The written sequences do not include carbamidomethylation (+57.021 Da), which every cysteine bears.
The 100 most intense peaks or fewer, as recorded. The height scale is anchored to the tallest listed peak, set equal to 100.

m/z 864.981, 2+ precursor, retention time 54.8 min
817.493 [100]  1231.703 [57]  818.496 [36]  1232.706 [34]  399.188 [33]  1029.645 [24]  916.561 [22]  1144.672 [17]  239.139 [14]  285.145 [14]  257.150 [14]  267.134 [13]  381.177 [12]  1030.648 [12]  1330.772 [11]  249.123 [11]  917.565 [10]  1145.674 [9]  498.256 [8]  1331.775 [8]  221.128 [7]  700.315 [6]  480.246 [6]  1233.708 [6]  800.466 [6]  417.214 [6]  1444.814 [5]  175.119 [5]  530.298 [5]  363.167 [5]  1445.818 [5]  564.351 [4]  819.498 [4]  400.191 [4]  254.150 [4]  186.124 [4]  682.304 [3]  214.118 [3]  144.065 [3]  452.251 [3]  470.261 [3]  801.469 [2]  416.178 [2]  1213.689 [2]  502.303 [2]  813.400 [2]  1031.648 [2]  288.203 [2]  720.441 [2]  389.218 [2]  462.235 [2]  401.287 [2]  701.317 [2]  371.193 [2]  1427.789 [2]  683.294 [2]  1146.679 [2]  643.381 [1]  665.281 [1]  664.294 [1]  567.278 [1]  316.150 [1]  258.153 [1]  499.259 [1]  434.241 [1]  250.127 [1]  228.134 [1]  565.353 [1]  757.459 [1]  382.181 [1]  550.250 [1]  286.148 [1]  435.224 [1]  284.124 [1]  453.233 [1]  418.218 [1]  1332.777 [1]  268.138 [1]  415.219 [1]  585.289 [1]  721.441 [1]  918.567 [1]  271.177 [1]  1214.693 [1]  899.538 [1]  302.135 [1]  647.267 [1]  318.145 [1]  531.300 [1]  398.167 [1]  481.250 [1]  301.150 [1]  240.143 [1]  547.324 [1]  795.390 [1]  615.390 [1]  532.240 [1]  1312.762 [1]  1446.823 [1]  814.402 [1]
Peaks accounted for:
  175.119 y1 +R
  288.203 y2 +I
  401.287 y3 +I
  564.351 y4 +Y
  720.441 y6 +GV
  817.493 y7 +P
  916.561 y8 +V
  1029.645 y9 +L
  1144.672 y10 +D
  1231.703 y11 +S
  1330.772 y12 +V
  1444.814 y13 +N
  285.145 b2 +(+42.01)-EL
  399.188 b3 +N
  498.256 b4 +V
  585.289 b5 +S
  700.315 b6 +D
  813.400 b7 +L
  271.177 y2-NH3
  547.324 y4-NH3
  800.466 y7-NH3
  899.538 y8-NH3
  1213.689 y11-H2O
  1312.762 y12-H2O
  1427.789 y13-NH3
  267.134 b2-H2O
  381.177 b3-H2O
  480.246 b4-H2O
  567.278 b5-H2O
  682.304 b6-H2O
  683.294 b6-NH3
  795.390 b7-H2O
  144.065 a1
  257.150 a2
  371.193 a3
  470.261 a4
  186.124 internal-NV-CO
  214.118 internal-NV
  228.134 internal-LN
  254.150 internal-VPG
  284.124 internal-VSD-H2O
  301.150 internal-NVS
  302.135 internal-VSD
  316.150 internal-SDL
  415.219 internal-VSDL
  416.178 internal-NVSD
  417.214 internal-PGVY
  530.298 internal-PGVYI
  643.381 internal-PGVYII
  258.153 a2 isotope
  268.138 b2-H2O isotope
  286.148 b2 isotope
  382.181 b3-H2O isotope
  400.191 b3 isotope
  418.218 internal-PGVY isotope
  481.250 b4-H2O isotope
  499.259 b4 isotope
  531.300 internal-PGVYI isotope
  565.353 y4 isotope
  701.317 b6 isotope
  721.441 y6 isotope
  801.469 y7-NH3 isotope
  814.402 b7 isotope
  818.496 y7 isotope
  819.498 y7 2nd isotope
  917.565 y8 isotope
  918.567 y8 2nd isotope
  1030.648 y9 isotope
  1031.648 y9 2nd isotope
  1145.674 y10 isotope
  1146.679 y10 2nd isotope
  1214.693 y11-H2O isotope
  1232.706 y11 isotope
  1233.708 y11 2nd isotope
  1331.775 y12 isotope
  1332.777 y12 2nd isotope
  1445.818 y13 isotope
  1446.823 y13 2nd isotope
Likeliest peptide: (+42.01)-ELNVSDLVPGVYIIR, probability 0.85; alternatively another sequence or form, probability 0.15
Modifications: acetylation on the N-terminus; Formula: C79H129N19O24; Calculated monoisotopic mass: 1727.9458 Da; Explained intensity: 90%; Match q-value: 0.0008; From protein: Secretion system C-terminal sorting domain-containing protein (Fjoh_0547, A5FMH8); Protein's organism: Flavobacterium johnsoniae

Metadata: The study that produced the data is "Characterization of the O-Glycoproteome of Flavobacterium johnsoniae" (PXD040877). The sample under study is from Flavobacterium johnsoniae UW101. The sample: strain: UW101; extract: SDS-PAGE gel bands, trypsin digest. Peptides were generated by digestion with trypsin. MS instrument: Orbitrap Fusion Lumos.